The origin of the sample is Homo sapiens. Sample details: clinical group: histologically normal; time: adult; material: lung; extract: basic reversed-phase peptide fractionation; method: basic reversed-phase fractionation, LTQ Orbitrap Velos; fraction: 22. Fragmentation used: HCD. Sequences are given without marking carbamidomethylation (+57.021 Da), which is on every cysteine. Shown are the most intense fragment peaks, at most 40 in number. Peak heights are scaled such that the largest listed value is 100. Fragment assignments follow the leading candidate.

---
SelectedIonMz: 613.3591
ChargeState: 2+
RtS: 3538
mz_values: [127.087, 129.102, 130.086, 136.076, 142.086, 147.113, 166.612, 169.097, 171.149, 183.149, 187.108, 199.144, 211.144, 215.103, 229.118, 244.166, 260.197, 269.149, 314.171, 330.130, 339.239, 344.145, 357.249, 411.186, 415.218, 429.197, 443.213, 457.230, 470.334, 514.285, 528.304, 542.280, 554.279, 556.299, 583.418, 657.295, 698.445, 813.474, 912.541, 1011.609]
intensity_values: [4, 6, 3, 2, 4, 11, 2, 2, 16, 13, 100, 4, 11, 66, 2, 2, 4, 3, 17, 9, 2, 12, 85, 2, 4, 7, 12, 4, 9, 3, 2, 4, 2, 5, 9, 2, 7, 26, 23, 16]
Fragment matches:
y1+ +K 147.113
y2+ +I 260.197
y3+ +P 357.249
y4+ +L 470.334
y5+ +L 583.418
y6+ +D 698.445
y7+ +D 813.474
y8+ +V 912.541
y9+ +V 1011.609
b2+ +DV 215.103
b3+ +V 314.171
y1-H2O+ 129.102
y1-NH3+ 130.086
y3-H2O+ 339.239
a2+ 187.108
internal VV-CO 171.149
internal LP-CO 183.149
internal VV 199.144
internal LP 211.144
internal DL 229.118
internal VDD 330.130
internal DDL 344.145
internal VVDD 429.197
internal VDDL 443.213
internal DDLL 457.230
Peptide call: DVVVDDLLPIK (0.99)
PTMs: none
Matched intensity: 92%
Residues the ladder does not order: D1-V2